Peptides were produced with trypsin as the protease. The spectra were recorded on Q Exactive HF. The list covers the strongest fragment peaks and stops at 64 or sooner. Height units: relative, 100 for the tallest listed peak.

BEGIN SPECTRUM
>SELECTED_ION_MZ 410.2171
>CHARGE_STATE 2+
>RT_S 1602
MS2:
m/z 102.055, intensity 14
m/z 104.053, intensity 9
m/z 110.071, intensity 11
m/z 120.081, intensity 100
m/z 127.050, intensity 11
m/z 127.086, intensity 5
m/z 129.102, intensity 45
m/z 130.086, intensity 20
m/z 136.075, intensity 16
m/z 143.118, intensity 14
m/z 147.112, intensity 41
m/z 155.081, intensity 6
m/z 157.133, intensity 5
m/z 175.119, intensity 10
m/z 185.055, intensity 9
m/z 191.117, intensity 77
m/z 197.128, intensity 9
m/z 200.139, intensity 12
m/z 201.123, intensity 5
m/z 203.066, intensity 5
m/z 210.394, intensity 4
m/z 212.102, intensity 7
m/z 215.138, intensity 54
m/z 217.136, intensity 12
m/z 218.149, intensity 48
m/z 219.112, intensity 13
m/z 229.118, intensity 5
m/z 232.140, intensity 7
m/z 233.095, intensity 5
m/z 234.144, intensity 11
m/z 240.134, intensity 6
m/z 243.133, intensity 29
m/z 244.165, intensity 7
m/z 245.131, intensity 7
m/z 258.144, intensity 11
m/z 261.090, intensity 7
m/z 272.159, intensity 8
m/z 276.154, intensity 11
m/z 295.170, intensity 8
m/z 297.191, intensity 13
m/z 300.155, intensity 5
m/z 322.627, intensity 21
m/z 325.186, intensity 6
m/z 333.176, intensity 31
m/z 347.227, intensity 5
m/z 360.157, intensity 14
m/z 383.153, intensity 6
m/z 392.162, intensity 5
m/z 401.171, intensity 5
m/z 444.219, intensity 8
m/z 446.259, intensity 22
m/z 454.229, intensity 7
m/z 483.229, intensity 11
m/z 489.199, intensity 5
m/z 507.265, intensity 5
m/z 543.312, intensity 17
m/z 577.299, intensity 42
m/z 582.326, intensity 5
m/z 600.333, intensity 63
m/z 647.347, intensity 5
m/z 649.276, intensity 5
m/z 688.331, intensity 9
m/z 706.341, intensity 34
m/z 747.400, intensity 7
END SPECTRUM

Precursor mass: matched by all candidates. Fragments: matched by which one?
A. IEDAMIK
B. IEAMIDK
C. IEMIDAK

IEMIDAK, option C. Per candidate, the matched b and y ions number 4 for A, 4 for B and 7 for C.

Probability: 0.98
What each peak is: 147.112: y1 | 218.149: y2 | 333.176: y3 | 446.259: y4 | 577.299: y5 | 706.341: y6 | 243.133: b2 | 129.102: y1-H2O | 130.086: y1-NH3 | 200.139: y2-H2O | 201.123: y2-NH3 | 688.331: y6-H2O | 215.138: a2 | 300.155: int. IDA | 360.157: int. MID | 489.199: int. EMID | 102.055: E immonium | 104.053: M immonium